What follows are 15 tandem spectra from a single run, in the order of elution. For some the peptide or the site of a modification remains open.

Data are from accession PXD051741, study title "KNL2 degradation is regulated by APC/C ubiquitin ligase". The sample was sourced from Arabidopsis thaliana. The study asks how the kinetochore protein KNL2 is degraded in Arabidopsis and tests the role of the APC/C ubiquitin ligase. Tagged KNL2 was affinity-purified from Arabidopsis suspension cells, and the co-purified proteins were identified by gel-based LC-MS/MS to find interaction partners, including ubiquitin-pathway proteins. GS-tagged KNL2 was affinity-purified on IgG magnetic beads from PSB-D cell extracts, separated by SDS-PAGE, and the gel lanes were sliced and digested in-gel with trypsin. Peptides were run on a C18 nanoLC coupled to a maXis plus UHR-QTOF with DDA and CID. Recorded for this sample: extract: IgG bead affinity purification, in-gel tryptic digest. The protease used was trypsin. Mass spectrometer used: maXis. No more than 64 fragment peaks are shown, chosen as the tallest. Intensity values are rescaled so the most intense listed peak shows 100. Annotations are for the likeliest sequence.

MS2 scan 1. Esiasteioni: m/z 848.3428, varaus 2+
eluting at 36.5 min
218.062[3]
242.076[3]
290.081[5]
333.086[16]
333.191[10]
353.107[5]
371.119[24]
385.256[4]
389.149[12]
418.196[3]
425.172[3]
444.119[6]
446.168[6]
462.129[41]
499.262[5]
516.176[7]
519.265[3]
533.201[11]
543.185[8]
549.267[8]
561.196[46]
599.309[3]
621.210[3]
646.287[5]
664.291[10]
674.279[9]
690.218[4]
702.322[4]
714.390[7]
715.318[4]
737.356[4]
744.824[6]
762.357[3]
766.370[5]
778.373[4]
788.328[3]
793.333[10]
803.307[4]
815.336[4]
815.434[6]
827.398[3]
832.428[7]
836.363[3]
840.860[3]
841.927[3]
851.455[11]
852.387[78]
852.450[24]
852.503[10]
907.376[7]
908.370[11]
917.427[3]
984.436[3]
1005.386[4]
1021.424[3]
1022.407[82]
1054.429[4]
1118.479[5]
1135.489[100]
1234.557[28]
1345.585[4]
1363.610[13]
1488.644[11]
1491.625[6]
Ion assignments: C[Carbamidomethyl]E internal (290.081); b3 (333.086); y2 (333.191); C[Carbamidomethyl]EV internal (389.149); b4-H2O (444.119); y7-NH3 2+ (446.168); b4 (462.129); a5 (533.201); b5-H2O (543.185); y4 (549.267); b5 (561.196); y5-H2O (646.287); y5 (664.291); b6 (674.279); b7 (788.328); y6 (793.333); y7 (908.370); y8-NH3 (1005.386); y8 (1022.407); y9 (1135.489); y10 (1234.557); y11-H2O (1345.585); y11 (1363.610)
Proposed peptide: DGC[Carbamidomethyl]EVINN[Deamidated]EDSEWK
Match confidence: 85%
Other candidates: DGC[Carbamidomethyl]EVIN[Deamidated]NEDSEWK (prob. 10%)
Formula: C69H102N18O30S
Explained intensity: 59%
Measured neutral mass: 1694.671 Da

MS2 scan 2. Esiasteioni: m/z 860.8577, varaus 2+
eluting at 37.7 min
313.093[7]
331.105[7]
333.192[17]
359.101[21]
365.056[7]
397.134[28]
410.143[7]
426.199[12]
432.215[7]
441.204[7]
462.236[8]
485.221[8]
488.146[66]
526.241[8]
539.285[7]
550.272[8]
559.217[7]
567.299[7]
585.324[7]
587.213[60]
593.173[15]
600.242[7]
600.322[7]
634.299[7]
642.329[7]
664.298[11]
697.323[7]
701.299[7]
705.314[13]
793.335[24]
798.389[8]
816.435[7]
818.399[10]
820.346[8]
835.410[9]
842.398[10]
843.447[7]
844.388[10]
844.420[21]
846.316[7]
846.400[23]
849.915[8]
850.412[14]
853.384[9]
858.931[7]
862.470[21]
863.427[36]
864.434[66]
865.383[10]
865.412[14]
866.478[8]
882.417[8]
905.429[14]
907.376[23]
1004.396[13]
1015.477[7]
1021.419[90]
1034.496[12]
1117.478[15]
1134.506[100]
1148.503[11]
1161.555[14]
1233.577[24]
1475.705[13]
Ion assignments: a3 (331.105); y2 (333.192); b3 (359.101); y3 (462.236); b4 (488.146); a5 (559.217); b5 (587.213); y5 (664.298); y6 (793.335); y7 (907.376); y8-NH3 (1004.396); y8 (1021.419); y9-NH3 (1117.478); y9 (1134.506); y10 (1233.577)
Proposed peptide: [Delta:H(2)C(2)]-DGC[Carbamidomethyl]EVINNEDSEWK
Match confidence: 90%
Explained intensity: 46%
Measured neutral mass: 1719.701 Da

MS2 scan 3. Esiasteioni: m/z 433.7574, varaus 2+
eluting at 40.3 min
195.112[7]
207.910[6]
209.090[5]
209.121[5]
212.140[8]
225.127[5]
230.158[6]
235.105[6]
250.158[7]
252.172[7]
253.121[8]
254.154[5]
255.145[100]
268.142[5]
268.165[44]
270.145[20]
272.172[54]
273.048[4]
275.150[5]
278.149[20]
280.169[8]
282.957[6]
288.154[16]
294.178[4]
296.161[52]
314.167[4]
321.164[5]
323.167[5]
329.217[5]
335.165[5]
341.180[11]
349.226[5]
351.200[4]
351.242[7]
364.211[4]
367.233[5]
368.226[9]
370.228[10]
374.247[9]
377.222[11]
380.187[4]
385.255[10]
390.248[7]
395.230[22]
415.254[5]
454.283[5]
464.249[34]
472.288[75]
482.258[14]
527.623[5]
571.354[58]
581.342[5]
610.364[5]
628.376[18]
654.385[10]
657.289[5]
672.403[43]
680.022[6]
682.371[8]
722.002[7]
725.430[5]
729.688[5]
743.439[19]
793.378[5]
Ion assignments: -
Proposed peptide: unknown
Measured neutral mass: 865.500 Da

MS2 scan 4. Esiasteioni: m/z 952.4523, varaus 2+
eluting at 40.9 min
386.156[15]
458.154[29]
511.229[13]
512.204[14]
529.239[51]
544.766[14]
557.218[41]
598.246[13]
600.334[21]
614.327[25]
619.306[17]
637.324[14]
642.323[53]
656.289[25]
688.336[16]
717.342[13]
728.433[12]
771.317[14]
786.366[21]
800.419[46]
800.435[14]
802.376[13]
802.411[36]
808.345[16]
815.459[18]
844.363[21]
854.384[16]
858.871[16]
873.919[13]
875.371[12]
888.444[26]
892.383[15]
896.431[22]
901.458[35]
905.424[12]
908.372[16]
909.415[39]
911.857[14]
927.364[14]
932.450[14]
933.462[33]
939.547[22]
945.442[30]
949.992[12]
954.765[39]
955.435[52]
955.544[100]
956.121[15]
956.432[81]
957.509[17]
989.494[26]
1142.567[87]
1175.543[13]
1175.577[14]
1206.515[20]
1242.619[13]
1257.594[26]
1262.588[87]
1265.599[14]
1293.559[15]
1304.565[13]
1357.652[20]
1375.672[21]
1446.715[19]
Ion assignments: b5-H2O (511.229); b5 (529.239); y5 (600.334); a6 (614.327); b6 (642.323); y14 2+ (688.336); y9 (888.444); y10 (989.494); y12 (1175.543); y13 (1262.588); b14 (1304.565); y14-H2O (1357.652); y14 (1375.672); y15 (1446.715)
Proposed peptide: EAAWAISN[Deamidated]ATSGGSPDQIK
Match confidence: 85%
Formula: C81H126N22O31
Explained intensity: 25%
Measured neutral mass: 1902.890 Da

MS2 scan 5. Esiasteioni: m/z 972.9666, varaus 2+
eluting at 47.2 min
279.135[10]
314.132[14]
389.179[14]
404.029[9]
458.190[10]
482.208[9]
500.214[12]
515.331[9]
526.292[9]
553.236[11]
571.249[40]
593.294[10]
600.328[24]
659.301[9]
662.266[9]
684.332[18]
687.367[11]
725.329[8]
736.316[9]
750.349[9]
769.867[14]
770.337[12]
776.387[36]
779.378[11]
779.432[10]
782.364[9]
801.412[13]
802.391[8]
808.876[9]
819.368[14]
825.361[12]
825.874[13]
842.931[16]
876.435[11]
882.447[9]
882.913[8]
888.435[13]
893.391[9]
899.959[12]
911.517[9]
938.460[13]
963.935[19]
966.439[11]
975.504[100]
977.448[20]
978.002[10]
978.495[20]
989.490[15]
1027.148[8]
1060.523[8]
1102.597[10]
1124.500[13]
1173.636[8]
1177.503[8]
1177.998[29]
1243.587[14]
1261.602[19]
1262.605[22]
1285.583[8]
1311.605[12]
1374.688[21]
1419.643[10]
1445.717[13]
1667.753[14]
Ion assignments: b3 (314.132); b4-H2O (482.208); b4 (500.214); b5-H2O (553.236); b5 (571.249); y5 (600.328); b6 (684.332); y6 (687.367); y8 (801.412); y17-H2O 2+ (842.931); y9 (888.435); y10 (989.490); y11 (1060.523); y13-H2O (1243.587); y13 (1261.602); y13 iso1 (1262.605); y14 (1374.688); y15 (1445.717); b17-H2O (1667.753)
Proposed peptide: [Acetyl]-EAAWAISNATSGGSPDQIK
Match confidence: 90%
Formula: C83H129N23O31
Explained intensity: 33%
Measured neutral mass: 1943.919 Da

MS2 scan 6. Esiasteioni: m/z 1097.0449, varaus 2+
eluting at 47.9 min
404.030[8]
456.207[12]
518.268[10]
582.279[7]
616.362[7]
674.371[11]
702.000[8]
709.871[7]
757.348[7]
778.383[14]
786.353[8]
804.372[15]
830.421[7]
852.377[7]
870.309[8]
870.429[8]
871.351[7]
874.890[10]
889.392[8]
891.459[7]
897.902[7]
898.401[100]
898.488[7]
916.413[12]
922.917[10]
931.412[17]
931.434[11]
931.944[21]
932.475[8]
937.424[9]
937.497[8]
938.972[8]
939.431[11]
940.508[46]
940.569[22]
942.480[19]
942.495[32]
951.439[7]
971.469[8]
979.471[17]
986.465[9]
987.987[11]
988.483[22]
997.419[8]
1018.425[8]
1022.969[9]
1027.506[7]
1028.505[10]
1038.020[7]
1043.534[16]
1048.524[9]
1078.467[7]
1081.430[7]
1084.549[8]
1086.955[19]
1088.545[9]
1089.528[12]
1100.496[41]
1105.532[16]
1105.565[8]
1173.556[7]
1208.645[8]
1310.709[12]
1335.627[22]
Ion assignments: y6 (616.362); b9-H2O (786.353); b9 (804.372); b11-H2O (986.465); y10 (1088.545); b12 (1105.532)
Proposed peptide: VTSASATGESLTSEQQNGLLVT
Match confidence: 60%
Measured neutral mass: 2192.075 Da

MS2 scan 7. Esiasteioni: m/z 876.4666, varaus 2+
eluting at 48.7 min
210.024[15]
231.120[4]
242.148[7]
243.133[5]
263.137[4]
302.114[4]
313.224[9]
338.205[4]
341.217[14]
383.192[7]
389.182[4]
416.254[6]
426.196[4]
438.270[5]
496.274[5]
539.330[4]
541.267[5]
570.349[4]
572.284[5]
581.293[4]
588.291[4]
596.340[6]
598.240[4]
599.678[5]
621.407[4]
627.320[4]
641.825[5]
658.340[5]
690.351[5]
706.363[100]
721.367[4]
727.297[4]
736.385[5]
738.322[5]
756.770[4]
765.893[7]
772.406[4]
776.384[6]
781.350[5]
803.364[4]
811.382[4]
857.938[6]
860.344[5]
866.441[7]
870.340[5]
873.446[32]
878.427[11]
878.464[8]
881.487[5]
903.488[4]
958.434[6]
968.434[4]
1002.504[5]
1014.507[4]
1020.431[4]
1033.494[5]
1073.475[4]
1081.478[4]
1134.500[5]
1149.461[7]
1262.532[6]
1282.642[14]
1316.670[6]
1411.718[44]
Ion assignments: -
Proposed peptide: unidentified
Measured neutral mass: 1750.919 Da

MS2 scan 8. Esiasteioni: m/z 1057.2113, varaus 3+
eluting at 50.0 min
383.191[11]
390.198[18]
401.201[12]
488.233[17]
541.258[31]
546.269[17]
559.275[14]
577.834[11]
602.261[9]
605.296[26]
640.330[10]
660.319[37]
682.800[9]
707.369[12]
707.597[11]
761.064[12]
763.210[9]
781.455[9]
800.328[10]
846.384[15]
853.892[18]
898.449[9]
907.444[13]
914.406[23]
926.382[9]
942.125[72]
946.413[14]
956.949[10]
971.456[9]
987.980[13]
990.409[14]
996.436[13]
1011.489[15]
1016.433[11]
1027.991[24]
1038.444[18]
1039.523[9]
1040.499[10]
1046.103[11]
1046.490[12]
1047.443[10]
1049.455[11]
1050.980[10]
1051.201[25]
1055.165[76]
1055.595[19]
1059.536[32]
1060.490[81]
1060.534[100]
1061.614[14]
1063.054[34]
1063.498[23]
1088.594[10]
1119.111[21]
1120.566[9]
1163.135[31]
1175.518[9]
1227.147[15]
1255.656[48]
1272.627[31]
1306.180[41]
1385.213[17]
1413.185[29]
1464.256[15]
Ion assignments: b4-H2O (383.191); b4 (401.201); b5 (488.233); b6-H2O (541.258); b6 (559.275); b7 (660.319); y7 (781.455); b9 (846.384); b11 (1046.490); precursor-H2O 3+ (1051.201); y21 2+ (1119.111); y23 2+ (1227.147); y24 2+ (1255.656); y25 2+ (1306.180); y27 2+ (1385.213); y29 2+ (1464.256)
Proposed peptide: [Acetyl]-VTSASATGESLTSEQQNGLLVTTASPHSLLK
Match confidence: 40%
Measured neutral mass: 3168.612 Da

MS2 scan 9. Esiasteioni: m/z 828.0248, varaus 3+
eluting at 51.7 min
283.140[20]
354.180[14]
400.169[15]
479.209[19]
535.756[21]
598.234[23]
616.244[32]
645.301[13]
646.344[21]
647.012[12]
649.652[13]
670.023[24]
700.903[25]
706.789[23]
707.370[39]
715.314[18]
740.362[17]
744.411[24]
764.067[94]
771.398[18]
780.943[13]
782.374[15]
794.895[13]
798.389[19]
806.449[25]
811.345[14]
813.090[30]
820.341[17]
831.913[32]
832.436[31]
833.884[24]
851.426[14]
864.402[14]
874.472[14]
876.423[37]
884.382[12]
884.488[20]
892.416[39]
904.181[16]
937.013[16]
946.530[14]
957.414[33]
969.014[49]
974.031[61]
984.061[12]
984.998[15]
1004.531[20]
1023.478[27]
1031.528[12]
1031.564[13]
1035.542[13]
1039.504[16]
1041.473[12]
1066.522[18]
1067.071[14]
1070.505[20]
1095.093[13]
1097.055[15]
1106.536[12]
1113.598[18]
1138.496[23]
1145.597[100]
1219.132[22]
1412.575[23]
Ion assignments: b3 (400.169); b5-H2O (598.234); b5 (616.244); y13 2+ (706.789); b6 (715.314); y15-H2O 2+ (811.345); y15 2+ (820.341); y8 (851.426); y16 2+ (884.382); b8 (957.414); y10 (1023.478); b9 (1070.505); y11 (1138.496); y13 (1412.575)
Proposed peptide: [Acetyl]-LDESEVQNLC[Carbamidomethyl]NDGDNGSEGFIK
Match confidence: 35%
Measured neutral mass: 2481.053 Da

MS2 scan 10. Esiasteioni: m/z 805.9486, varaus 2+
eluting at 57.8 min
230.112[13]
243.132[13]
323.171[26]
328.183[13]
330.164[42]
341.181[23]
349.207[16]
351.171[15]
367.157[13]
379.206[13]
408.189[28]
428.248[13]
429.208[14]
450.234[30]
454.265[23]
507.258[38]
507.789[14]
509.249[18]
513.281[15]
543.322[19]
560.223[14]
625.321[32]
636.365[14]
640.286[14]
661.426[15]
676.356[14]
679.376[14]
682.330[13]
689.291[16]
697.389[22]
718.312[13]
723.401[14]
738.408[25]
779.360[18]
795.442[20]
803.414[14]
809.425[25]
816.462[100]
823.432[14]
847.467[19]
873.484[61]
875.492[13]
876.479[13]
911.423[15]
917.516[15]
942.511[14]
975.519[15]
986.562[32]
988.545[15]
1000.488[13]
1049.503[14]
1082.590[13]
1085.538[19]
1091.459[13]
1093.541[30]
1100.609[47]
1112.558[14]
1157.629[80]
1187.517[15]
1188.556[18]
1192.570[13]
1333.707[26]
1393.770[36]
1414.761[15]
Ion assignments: b4-H2O (323.171); b4 (341.181); y3 (408.189); b5 (454.265); y4 (507.258); b7 (625.321); b8 (738.408); b9 (795.442); y7 (816.462); y8 (873.484); y9 (986.562); b11-NH3 (988.545); y10-H2O (1082.590); y10 (1100.609); y11 (1157.629); y14 (1414.761)
Proposed peptide: [Delta:H(2)C(2)]-VASGLGNLGPLVVC[Carbamidomethyl]TK
Match confidence: 85%
Explained intensity: 42%
Measured neutral mass: 1609.883 Da

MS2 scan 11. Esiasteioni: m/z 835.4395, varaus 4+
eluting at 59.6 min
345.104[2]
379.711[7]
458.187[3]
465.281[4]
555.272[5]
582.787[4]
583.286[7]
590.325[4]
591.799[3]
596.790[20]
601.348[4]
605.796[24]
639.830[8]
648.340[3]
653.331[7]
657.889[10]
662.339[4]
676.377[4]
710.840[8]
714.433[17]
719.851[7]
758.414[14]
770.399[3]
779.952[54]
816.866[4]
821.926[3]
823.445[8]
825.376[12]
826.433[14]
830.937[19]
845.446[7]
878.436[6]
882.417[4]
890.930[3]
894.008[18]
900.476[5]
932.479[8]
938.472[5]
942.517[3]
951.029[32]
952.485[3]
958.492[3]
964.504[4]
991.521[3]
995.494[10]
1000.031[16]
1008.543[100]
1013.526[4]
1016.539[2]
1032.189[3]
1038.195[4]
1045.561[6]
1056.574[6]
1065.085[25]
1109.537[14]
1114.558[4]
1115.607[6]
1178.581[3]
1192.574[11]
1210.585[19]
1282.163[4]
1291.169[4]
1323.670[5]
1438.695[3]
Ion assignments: -
Proposed peptide: no peptide assigned
Measured neutral mass: 3337.729 Da

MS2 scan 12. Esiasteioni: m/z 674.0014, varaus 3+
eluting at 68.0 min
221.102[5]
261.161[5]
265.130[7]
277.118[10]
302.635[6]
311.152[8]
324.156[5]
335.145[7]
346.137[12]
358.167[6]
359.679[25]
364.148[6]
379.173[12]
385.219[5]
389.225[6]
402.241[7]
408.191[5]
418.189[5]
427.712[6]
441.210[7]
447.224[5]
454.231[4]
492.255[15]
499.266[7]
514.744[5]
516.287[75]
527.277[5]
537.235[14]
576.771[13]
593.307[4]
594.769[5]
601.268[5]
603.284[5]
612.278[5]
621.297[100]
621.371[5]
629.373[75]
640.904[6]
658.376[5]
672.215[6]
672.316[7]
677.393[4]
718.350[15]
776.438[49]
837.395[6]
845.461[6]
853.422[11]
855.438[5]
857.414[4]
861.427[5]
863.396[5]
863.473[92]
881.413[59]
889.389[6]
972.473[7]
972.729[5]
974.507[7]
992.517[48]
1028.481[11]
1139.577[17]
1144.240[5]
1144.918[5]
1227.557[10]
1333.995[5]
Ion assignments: FI internal (261.161); b2 (265.130); FE internal (277.118); b5 2+ (311.152); FES-H2O internal (346.137); b6 2+ (359.679); FES internal (364.148); b3 (379.173); y3-NH3 (385.219); y3 (402.241); PYF internal (408.191); b7 2+ (441.210); NLEP internal (454.231); b4 (492.255); y4-NH3 (499.266); b8 2+ (514.744); y4 (516.287); EPYF internal (537.235); a5 (593.307); b5-H2O (603.284); b5 (621.297); y5 (629.373); b6 (718.350); y6 (776.438); y7-H2O (845.461); a7 (853.422); b7-H2O (863.396); y7 (863.473); b7 (881.413); y8-H2O (974.507); y8 (992.517); b8 (1028.481); y9 (1139.577)
Proposed peptide: [Delta:H(2)C(2)]-THNLEPYFESFINNLR
Match confidence: 75%
Measured neutral mass: 2018.982 Da

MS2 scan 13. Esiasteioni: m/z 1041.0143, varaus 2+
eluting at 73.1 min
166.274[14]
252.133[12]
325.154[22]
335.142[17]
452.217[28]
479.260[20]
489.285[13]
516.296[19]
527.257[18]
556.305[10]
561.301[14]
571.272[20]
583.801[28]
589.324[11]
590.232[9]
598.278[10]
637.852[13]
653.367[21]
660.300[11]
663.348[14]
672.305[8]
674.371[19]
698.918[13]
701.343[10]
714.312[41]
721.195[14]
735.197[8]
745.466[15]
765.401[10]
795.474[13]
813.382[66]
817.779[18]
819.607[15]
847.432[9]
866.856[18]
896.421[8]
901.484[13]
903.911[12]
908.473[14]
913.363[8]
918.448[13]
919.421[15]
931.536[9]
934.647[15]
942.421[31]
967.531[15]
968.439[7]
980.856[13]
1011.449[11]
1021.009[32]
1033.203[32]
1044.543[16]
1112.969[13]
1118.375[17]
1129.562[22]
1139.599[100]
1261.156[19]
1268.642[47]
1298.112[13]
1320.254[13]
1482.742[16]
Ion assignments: a2 (325.154); b2-H2O (335.142); b3 (452.217); y12-H2O 2+ (561.301); y6 (589.324); b5 (714.312); b6 (813.382); b7 (942.421); y12 (1139.599); y13 (1268.642); y15 (1482.742)
Proposed peptide: [Acetyl]-YFVFDVEPPVGEATVGGQK
Match confidence: 40%
Measured neutral mass: 2080.014 Da

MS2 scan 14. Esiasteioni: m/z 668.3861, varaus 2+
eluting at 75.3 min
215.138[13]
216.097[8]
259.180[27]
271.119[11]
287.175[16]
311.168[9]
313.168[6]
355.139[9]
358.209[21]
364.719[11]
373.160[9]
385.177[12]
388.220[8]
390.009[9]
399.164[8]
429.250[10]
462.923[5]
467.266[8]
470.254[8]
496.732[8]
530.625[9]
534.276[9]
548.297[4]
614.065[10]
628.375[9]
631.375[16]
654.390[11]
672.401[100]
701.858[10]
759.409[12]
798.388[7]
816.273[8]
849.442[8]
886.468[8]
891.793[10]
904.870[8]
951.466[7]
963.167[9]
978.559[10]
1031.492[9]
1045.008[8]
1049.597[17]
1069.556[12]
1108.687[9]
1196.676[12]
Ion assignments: a2 (259.180); b2 (287.175); b3 (358.209); b4 (429.250); y6 (631.375); y9 (978.559); y10 (1049.597)
Proposed peptide: [Delta:H(2)C(2)]-IFAAYLNTIGVK
Match confidence: 40%
Measured neutral mass: 1334.758 Da

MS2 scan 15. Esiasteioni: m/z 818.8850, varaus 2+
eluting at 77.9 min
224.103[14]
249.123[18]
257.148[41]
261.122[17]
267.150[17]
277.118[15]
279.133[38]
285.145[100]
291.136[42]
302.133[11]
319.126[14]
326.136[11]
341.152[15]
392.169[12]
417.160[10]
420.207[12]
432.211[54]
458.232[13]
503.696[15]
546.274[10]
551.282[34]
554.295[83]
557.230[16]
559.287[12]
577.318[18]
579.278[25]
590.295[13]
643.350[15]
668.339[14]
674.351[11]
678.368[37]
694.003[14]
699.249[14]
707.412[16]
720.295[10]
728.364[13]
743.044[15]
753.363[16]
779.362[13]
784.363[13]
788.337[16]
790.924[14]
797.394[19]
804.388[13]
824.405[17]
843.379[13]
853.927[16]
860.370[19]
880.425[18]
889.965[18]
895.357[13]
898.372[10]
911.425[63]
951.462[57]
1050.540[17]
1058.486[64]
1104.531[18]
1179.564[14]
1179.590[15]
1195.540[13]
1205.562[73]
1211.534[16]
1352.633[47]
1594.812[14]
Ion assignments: a2 (257.148); b2 (285.145); b3 (432.211); a4 (551.282); y4 (554.295); b4 (579.278); y5 (668.339); y6-NH3 (779.362); y7 (911.425); y8 (1058.486); y9 (1205.562); y10 (1352.633)
Proposed peptide: [Acetyl]-LEFFFDQNPYFK
Match confidence: 85%
Formula: C82H105N15O21
Explained intensity: 41%
Measured neutral mass: 1635.755 Da